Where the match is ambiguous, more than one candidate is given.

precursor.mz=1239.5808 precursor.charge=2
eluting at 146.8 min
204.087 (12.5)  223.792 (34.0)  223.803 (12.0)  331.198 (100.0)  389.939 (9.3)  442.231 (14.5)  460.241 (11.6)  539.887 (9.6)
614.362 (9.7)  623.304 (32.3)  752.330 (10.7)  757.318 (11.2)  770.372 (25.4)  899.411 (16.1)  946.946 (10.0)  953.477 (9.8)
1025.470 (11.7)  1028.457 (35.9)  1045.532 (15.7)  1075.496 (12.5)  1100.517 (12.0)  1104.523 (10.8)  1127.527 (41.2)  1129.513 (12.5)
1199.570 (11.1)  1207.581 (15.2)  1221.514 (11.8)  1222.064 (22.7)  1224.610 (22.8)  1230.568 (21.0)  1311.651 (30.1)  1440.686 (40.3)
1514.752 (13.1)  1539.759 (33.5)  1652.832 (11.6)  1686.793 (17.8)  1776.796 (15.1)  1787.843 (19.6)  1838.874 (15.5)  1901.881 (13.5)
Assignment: LTNTM[+15.9949]NTM[+15.9949]VEAIVEEFYEPSK
Probability: 99%
PTMs: oxidation on M5 and oxidation on M8 | Calculated mass: 2477.1342 Da | Mass error: +5.2 ppm | Matched intensity: 62% | Backbone bonds with an ion: 14 of 20 | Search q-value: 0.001 | Protein's organism: Drosophila melanogaster
Annotation:
331.20  y3
442.23  y4-H2O
460.24  y4
623.30  y5
770.37  y6
899.41  y7
1028.46  y8
1075.50  y18^2+
1127.53  y9
1207.58  parent-CH4SO^2+
1221.51  b11-NH3
1230.57  parent-H2O^2+
1311.65  y11
1440.69  y12
1539.76  y13
1686.79  y14
1787.84  y15
1901.88  y16

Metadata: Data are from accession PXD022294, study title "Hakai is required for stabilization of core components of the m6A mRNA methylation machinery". The analysed material came from Drosophila melanogaster. Conditions of this sample: strain: S2R+; material: cells; silac mix: Hakai knockdown (heavy) vs lacZ control knockdown (light), forward. For digestion, trypsin was used. Fragment spectra were generated by HCD and measured on Q Exactive Plus.